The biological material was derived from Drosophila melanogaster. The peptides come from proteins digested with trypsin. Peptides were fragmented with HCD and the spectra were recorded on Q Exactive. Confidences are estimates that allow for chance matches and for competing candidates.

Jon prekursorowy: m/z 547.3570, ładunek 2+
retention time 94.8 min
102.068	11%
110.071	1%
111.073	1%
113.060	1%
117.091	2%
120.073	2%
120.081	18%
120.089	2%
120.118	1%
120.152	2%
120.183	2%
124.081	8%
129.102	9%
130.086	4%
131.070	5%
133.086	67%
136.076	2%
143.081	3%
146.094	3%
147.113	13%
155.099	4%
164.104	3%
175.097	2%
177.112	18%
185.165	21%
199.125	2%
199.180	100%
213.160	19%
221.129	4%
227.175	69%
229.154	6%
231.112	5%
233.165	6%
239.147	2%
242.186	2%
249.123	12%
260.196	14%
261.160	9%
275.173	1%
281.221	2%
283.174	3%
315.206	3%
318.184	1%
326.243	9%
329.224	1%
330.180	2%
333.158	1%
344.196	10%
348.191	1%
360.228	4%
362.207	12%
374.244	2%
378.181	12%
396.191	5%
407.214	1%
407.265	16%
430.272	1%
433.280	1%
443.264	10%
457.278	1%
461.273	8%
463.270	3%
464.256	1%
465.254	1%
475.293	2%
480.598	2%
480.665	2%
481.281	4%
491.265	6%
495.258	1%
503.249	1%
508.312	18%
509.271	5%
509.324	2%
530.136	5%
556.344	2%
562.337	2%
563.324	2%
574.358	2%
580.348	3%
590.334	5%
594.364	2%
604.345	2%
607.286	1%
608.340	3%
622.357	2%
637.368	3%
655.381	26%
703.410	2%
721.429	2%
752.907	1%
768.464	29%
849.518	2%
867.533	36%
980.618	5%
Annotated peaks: 147.113 [y1 +K]; 260.196 [y2 +L]; 407.265 [y3 +F]; 508.312 [y4 +T]; 655.381 [y5 +F]; 768.464 [y6 +L]; 867.533 [y7 +V]; 980.618 [y8 +L]; 227.175 [b2 +LL]; 326.243 [b3 +V]; 129.102 [y1-H2O]; 130.086 [y1-NH3]; 242.186 [y2-H2O]; 637.368 [y5-H2O]; 849.518 [y7-H2O]; 199.180 [a2]; 185.165 [internal-LV-CO]; 213.160 [internal-LV]; 221.129 [internal-FT-CO]; 231.112 [internal-FT-H2O]; 233.165 [internal-LF-CO]; 249.123 [internal-FT]; 261.160 [internal-LF]; 344.196 [internal-LFT-H2O]; 360.228 [internal-VLF]; 362.207 [internal-LFT]; 378.181 [internal-FTF-H2O]; 396.191 [internal-FTF]; 461.273 [internal-VLFT]; 120.081 [immonium F]
Leading candidate: LLVLFTFLK (confidence 99%)
PTMs: none
Mass error: +4.3 ppm
Intensity explained: 67%
Cleavages seen: 8 of 8
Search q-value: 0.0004
Protein's organism: Drosophila melanogaster
Measured neutral mass: 1092.699 Da